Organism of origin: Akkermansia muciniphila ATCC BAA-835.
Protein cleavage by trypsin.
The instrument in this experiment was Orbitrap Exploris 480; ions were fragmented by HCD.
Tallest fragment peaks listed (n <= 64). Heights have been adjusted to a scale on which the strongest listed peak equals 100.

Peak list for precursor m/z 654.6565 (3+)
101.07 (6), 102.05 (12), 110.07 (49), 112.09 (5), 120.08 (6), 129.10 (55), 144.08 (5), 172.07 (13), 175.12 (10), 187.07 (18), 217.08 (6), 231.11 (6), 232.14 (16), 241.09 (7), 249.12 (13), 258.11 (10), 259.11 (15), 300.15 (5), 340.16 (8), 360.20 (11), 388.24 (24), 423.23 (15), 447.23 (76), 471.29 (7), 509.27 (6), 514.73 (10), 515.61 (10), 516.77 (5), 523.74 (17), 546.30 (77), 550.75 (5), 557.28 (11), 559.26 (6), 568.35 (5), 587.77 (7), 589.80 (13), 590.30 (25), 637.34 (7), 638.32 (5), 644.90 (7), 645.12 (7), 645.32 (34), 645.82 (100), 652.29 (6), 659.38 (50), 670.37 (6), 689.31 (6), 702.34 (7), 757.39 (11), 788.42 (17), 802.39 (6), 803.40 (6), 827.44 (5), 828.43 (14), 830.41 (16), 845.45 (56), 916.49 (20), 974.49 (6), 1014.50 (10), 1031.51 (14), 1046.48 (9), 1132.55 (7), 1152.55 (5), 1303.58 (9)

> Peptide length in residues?
19 residues.

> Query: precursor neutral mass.
In daltons, 1960.948, from (m/z − 1.00728) × 3.

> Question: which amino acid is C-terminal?
Arginine, written R.

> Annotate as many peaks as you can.
101.07	imm(Q)
102.05	imm(E)
112.09	imm(R-17)
144.08	a_2
172.07	b_2
175.12	y_1
187.07	int(DA)
217.08	int(DT)
231.11	a_3
232.14	y_2
241.09	b_3-18
258.11	int(AGE)
259.11	b_3
300.15	int(GEL)
340.16	b_4-18
360.20	y_3
423.23	y_8^2+
447.23	y_4
514.73	b_10-18^2+
523.74	b_10^2+
546.30	y_5
550.75	b_11-17^2+
559.26	b_11^2+
587.77	b_12^2+
652.29	b_13^2+
659.38	y_6
702.34	b_7
788.42	y_7
827.44	y_8-18
830.41	b_8
845.45	y_8
916.49	y_9
1014.50	y_10-17
1031.51	y_10
1046.48	b_10
1132.55	y_11
1303.58	b_13

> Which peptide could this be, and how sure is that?
NGSVKDTQTDAGELVSQGR (high)

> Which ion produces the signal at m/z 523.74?
The identity of the m/z 523.74 peak is b_10^2+: the first 10 residues (NGSVKDTQTD), charge 2+.